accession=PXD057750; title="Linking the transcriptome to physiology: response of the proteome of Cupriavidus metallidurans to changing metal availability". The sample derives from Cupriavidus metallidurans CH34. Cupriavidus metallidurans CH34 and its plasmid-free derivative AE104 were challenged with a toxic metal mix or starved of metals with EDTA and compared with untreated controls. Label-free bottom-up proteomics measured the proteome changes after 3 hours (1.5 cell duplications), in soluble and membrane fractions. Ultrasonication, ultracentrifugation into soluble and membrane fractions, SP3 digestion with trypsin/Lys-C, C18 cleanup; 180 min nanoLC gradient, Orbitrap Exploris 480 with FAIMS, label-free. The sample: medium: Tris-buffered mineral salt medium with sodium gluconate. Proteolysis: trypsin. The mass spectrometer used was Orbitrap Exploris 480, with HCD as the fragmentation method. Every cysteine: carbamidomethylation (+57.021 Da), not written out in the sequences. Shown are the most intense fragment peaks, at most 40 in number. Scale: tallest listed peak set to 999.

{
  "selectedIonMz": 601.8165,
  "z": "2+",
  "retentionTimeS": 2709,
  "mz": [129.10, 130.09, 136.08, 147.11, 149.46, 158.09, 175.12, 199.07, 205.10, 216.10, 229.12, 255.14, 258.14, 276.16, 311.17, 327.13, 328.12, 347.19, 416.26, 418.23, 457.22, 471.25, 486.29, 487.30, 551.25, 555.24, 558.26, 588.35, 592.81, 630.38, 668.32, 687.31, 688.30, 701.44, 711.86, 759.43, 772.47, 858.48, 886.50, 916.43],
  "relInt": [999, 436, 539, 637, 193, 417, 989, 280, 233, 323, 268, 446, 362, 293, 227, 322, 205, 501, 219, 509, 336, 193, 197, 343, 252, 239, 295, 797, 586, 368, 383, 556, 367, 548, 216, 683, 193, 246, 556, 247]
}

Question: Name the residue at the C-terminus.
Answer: It is lysine (K).

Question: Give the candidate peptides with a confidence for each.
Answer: QSEVELVAAEK, very strong

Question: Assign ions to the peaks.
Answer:
129.10 y1-H2O
759.43 y7
147.11 y1
592.81 prec-H2O(2+)
418.23 y4
347.19 y3
130.09 y1-NH3
668.32 b6-H2O
630.38 y6
258.14 y2-H2O
216.10 b2
327.13 b3-H2O
276.16 y2
199.07 b2-NH3
555.24 b5-H2O
328.12 b3-NH3
Probable co-eluting peptide: RQGDTETQNALTAQLR (3+), giving y1 175.12, y3 416.26, y4 487.30, b5 558.26, y5 588.35, y6 701.44, y7 772.47, y8 886.50